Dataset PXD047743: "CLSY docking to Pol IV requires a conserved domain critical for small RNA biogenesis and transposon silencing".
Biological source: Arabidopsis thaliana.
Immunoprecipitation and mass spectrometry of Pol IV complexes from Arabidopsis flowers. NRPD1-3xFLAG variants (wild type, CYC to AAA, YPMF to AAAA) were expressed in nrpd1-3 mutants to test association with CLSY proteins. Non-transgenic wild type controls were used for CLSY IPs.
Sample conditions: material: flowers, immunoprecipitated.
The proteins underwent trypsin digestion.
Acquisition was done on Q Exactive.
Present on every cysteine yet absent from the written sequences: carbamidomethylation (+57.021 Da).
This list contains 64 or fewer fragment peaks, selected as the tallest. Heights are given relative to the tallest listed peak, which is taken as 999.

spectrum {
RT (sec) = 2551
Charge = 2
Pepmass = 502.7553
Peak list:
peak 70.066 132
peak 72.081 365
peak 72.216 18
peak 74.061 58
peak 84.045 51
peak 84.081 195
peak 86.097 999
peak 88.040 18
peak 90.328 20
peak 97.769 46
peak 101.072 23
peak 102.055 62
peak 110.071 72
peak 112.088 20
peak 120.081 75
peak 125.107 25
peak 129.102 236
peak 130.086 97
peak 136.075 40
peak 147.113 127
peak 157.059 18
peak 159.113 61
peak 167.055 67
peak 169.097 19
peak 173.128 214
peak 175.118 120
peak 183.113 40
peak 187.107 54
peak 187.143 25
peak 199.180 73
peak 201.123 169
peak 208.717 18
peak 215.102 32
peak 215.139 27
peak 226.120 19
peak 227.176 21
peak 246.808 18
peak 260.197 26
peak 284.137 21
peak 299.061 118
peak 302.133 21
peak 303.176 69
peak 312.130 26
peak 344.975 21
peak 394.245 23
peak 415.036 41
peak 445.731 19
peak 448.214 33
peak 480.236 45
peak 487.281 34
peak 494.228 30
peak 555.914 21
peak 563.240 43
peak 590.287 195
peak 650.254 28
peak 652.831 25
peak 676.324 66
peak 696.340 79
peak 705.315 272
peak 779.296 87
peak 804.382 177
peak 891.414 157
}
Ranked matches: {"LSVDSAEQR": "99%"}
Modifications: none
Molecular formula: C40H69N13O17
Monoisotopic mass: 1003.4934 Da
Mass error: +2.6 ppm
Backbone bonds with an ion: 6 of 8
Neutral mass: 1003.496 Da
Order not fixed by the main ion series: S5-E7
Matched peaks:
| m/z | ion |
|---|---|
| 86.097 | immonium L/I |
| 72.081 | immonium V |
| 705.315 | y6 |
| 173.128 | a2 |
| 590.287 | y5 |
| 804.382 | y7 |
| 201.123 | b2 |
| 891.414 | y8 |
| 175.118 | y1 |
| 303.176 | y2 |
| 102.055 | immonium E |
| 159.113 | int SV-CO |
| 187.107 | int SV |
| 84.045 | immonium E-H2O |
| 183.113 | b2-H2O |
| 215.102 | int VD |
| 101.072 | immonium Q |
| 302.133 | int SVD |
| 112.088 | immonium R-NH3 |
| 169.097 | int SV-H2O |
| 88.040 | immonium D |